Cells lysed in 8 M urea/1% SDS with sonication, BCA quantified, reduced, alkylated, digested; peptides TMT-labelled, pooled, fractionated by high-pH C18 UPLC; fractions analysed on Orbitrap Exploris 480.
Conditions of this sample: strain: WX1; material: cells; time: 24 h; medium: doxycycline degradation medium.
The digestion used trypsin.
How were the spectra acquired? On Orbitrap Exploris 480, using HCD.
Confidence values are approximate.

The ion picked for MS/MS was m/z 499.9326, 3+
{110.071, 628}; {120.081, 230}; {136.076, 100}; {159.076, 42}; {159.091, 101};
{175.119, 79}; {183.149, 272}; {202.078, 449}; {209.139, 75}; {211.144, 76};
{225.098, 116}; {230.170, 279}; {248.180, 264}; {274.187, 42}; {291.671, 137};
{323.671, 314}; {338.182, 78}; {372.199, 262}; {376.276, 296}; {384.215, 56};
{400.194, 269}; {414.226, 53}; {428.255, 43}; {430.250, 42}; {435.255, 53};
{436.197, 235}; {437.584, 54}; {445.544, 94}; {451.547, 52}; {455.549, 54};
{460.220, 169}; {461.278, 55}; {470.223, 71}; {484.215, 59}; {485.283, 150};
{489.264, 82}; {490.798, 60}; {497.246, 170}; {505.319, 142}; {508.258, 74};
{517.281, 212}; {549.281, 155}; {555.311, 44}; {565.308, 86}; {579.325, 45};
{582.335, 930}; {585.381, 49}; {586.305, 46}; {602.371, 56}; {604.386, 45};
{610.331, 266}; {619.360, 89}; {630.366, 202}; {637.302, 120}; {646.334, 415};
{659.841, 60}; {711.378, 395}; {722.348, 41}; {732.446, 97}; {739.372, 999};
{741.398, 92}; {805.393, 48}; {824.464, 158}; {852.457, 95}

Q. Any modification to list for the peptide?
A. Yes, specifically oxidation on M11.

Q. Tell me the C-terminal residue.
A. R, arginine.

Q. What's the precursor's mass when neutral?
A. 1496.776 Da. Working: subtract the proton mass 1.00728 from the m/z, then multiply by 3.

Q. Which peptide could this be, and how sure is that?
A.
  RNEPIEIPIGM(+15.99)GR (0.99)

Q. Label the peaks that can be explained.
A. 175.119 y1, 291.671 y6-CH4SO^2, 323.671 y6^2, 372.199 a3, 400.194 b3, 436.197 y4, 485.283 y5-CH4SO, 497.246 b4, 549.281 y5, 582.335 a5, 610.331 b5, 646.334 y6, 711.378 a6, 722.348 b6-NH3, 739.372 b6, 824.464 a7, 852.457 b7

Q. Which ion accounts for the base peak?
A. For m/z 739.372, the assignment is b6: the first 6 residues (RNEPIE), charge 1+.